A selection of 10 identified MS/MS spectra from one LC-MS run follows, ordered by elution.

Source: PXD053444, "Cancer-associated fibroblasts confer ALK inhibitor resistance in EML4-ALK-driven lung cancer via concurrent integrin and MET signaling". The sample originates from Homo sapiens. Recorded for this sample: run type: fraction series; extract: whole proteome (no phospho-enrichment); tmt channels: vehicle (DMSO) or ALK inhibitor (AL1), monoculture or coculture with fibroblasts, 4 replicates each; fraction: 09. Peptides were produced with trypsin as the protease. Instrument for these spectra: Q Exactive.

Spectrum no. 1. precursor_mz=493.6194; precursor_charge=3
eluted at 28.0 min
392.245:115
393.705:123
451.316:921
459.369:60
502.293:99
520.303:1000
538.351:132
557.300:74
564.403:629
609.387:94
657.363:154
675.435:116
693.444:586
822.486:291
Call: (+304.21)-SQHEELK(+304.21) (prob. 0.99)
Ions assigned:
392.245:115 b1
393.705:123 b4 2+
451.316:921 y1
459.369:60 unassigned
502.293:99 b2-H2O
520.303:1000 b2
538.351:132 unassigned
557.300:74 unassigned
564.403:629 y2
609.387:94 unassigned
657.363:154 b3
675.435:116 y3-H2O
693.444:586 y3
822.486:291 y4

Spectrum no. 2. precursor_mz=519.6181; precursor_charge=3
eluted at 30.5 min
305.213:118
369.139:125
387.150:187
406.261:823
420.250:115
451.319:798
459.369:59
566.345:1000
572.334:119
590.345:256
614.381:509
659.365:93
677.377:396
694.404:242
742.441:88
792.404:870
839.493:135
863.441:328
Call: (+304.21)-TPSSDAQDK(+304.21) (prob. 0.99)
Ions assigned:
305.213:118 cleaved tag
369.139:125 unassigned
387.150:187 int PSSD
406.261:823 b1
420.250:115 unassigned
451.319:798 y1
459.369:59 unassigned
566.345:1000 y2
572.334:119 b3-H2O
590.345:256 b3
614.381:509 unassigned
659.365:93 b4-H2O
677.377:396 b4
694.404:242 y3
742.441:88 unassigned
792.404:870 b5
839.493:135 unassigned
863.441:328 b6

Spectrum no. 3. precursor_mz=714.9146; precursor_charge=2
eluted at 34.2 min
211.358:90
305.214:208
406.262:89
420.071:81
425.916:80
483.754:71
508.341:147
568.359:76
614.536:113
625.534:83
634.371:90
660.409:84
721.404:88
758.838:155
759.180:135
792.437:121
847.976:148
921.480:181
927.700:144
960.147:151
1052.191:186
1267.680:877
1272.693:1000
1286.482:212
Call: (+304.21)-TVESAEGK(+304.21) (prob. 0.99)
Ions assigned:
211.358:90 unassigned
305.214:208 cleaved tag
406.262:89 b1
420.071:81 unassigned
425.916:80 unassigned
483.754:71 unassigned
508.341:147 y2
568.359:76 unassigned
614.536:113 unassigned
625.534:83 unassigned
634.371:90 b3
660.409:84 unassigned
721.404:88 b4
758.838:155 unassigned
759.180:135 unassigned
792.437:121 b5
847.976:148 unassigned
921.480:181 b6
927.700:144 unassigned
960.147:151 unassigned
1052.191:186 unassigned
1267.680:877 unassigned
1272.693:1000 unassigned
1286.482:212 unassigned

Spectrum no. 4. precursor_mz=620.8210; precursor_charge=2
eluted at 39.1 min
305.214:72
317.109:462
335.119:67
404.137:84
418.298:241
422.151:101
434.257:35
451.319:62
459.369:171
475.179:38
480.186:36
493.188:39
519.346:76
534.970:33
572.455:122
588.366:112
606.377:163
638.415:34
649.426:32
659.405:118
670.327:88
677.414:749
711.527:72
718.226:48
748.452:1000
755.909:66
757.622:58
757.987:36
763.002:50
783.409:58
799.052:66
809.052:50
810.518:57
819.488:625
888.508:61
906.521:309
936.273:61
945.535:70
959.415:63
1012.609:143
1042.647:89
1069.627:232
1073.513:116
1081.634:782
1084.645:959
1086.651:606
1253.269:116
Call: (+304.21)-ITSAAASGGDS (prob. 0.99)
Ions assigned:
305.214:72 cleaved tag
317.109:462 y4-H2O
335.119:67 y4
404.137:84 y5-H2O
418.298:241 b1
422.151:101 y5
434.257:35 unassigned
451.319:62 unassigned
459.369:171 unassigned
475.179:38 y6-H2O
480.186:36 unassigned
493.188:39 y6
519.346:76 b2
534.970:33 unassigned
572.455:122 unassigned
588.366:112 b3-H2O
606.377:163 b3
638.415:34 unassigned
649.426:32 unassigned
659.405:118 b4-H2O
670.327:88 unassigned
677.414:749 b4
711.527:72 unassigned
718.226:48 unassigned
748.452:1000 b5
755.909:66 unassigned
757.622:58 unassigned
757.987:36 unassigned
763.002:50 unassigned
783.409:58 unassigned
799.052:66 unassigned
809.052:50 unassigned
810.518:57 unassigned
819.488:625 b6
888.508:61 b7-H2O
906.521:309 b7
936.273:61 unassigned
945.535:70 b8-H2O
959.415:63 unassigned
1012.609:143 unassigned
1042.647:89 unassigned
1069.627:232 unassigned
1073.513:116 unassigned
1081.634:782 unassigned
1084.645:959 unassigned
1086.651:606 unassigned
1253.269:116 unassigned

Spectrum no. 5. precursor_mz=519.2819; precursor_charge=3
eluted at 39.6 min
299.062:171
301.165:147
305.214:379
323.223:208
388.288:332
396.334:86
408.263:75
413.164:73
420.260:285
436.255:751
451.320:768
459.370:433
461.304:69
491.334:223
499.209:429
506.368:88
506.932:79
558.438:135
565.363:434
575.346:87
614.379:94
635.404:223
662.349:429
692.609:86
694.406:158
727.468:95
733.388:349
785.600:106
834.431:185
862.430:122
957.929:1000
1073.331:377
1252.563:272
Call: (+304.21)-MPEAEENK(+304.21) (prob. 0.99)
Ions assigned:
299.062:171 unassigned
301.165:147 unassigned
305.214:379 cleaved tag
323.223:208 unassigned
388.288:332 unassigned
396.334:86 unassigned
408.263:75 a1
413.164:73 unassigned
420.260:285 unassigned
436.255:751 b1
451.320:768 y1
459.370:433 unassigned
461.304:69 unassigned
491.334:223 unassigned
499.209:429 unassigned
506.368:88 unassigned
506.932:79 unassigned
558.438:135 unassigned
565.363:434 y2
575.346:87 unassigned
614.379:94 unassigned
635.404:223 unassigned
662.349:429 b3
692.609:86 unassigned
694.406:158 y3
727.468:95 unassigned
733.388:349 b4
785.600:106 unassigned
834.431:185 a5
862.430:122 b5
957.929:1000 unassigned
1073.331:377 unassigned
1252.563:272 unassigned

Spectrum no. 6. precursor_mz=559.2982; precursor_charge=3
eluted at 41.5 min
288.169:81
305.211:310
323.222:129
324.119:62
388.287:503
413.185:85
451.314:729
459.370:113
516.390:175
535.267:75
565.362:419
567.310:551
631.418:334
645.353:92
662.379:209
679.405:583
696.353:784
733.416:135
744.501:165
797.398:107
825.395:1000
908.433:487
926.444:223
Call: (+304.21)-FDEETANNK(+304.21) (prob. 0.99)
Ions assigned:
288.169:81 unassigned
305.211:310 unassigned
323.222:129 unassigned
324.119:62 unassigned
388.287:503 unassigned
413.185:85 unassigned
451.314:729 unassigned
459.370:113 unassigned
516.390:175 unassigned
535.267:75 unassigned
565.362:419 y2
567.310:551 b2
631.418:334 unassigned
645.353:92 unassigned
662.379:209 y3-NH3
679.405:583 y3
696.353:784 b3
733.416:135 y4-NH3
744.501:165 unassigned
797.398:107 a4
825.395:1000 b4
908.433:487 b5-H2O
926.444:223 b5

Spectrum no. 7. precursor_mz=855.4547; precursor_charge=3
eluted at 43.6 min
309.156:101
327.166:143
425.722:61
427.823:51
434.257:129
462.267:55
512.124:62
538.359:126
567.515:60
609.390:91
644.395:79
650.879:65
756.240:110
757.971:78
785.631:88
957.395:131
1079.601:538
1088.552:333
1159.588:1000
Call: (+304.21)-EPLSNDGAAPGATPASGSAASK(+304.21) (prob. 0.90)
Ions assigned:
309.156:101 unassigned
327.166:143 int PGAT
425.722:61 unassigned
427.823:51 unassigned
434.257:129 b1
462.267:55 unassigned
512.124:62 unassigned
538.359:126 y2
567.515:60 unassigned
609.390:91 y3
644.395:79 b3
650.879:65 unassigned
756.240:110 unassigned
757.971:78 unassigned
785.631:88 unassigned
957.395:131 unassigned
1079.601:538 y9
1088.552:333 b8
1159.588:1000 b9

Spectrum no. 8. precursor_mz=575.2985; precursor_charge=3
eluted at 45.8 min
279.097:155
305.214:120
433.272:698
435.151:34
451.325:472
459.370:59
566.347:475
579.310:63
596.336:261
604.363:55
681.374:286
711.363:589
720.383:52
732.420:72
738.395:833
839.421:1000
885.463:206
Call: (+304.21)-QYDQFGDDK(+304.21) (prob. 0.99)
Ions assigned:
279.097:155 int YD
305.214:120 cleaved tag
433.272:698 b1
435.151:34 int FGDD
451.325:472 y1
459.370:59 unassigned
566.347:475 y2
579.310:63 b2-NH3
596.336:261 b2
604.363:55 unassigned
681.374:286 y3
711.363:589 b3
720.383:52 y4-H2O
732.420:72 unassigned
738.395:833 y4
839.421:1000 b4
885.463:206 y5

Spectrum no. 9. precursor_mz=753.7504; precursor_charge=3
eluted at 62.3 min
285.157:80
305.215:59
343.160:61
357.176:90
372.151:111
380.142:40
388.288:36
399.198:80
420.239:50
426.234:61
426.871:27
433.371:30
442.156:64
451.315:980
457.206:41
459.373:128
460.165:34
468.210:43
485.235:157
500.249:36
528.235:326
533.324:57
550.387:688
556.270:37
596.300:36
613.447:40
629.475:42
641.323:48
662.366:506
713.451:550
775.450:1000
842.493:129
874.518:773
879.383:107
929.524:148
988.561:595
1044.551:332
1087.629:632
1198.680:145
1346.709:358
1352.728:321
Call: (+304.21)-DIEIVNVQDSEYVK(+304.21) (prob. 0.99)
Ions assigned:
285.157:80 unassigned
305.215:59 cleaved tag
343.160:61 int VQD
357.176:90 unassigned
372.151:111 unassigned
380.142:40 int SEY
388.288:36 unassigned
399.198:80 unassigned
420.239:50 b1
426.234:61 unassigned
426.871:27 unassigned
433.371:30 unassigned
442.156:64 unassigned
451.315:980 y1
457.206:41 int NVQD
459.373:128 unassigned
460.165:34 int QDSE
468.210:43 unassigned
485.235:157 unassigned
500.249:36 unassigned
528.235:326 unassigned
533.324:57 b2
550.387:688 y2
556.270:37 unassigned
596.300:36 unassigned
613.447:40 unassigned
629.475:42 unassigned
641.323:48 unassigned
662.366:506 b3
713.451:550 y3
775.450:1000 b4
842.493:129 y4
874.518:773 b5
879.383:107 unassigned
929.524:148 y5
988.561:595 b6
1044.551:332 y6
1087.629:632 b7
1198.680:145 unassigned
1346.709:358 unassigned
1352.728:321 unassigned

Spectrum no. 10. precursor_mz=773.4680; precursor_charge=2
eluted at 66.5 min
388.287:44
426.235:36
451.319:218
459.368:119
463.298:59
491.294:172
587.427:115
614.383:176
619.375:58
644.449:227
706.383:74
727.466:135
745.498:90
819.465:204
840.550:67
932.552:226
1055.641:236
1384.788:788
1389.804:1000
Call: (+304.21)-WTNLLYK(+304.21) (prob. 0.99)
Ions assigned:
388.287:44 unassigned
426.235:36 unassigned
451.319:218 y1
459.368:119 unassigned
463.298:59 a1
491.294:172 b1
587.427:115 unassigned
614.383:176 y2
619.375:58 unassigned
644.449:227 unassigned
706.383:74 b3
727.466:135 y3
745.498:90 unassigned
819.465:204 b4
840.550:67 y4
932.552:226 b5
1055.641:236 y6
1384.788:788 unassigned
1389.804:1000 unassigned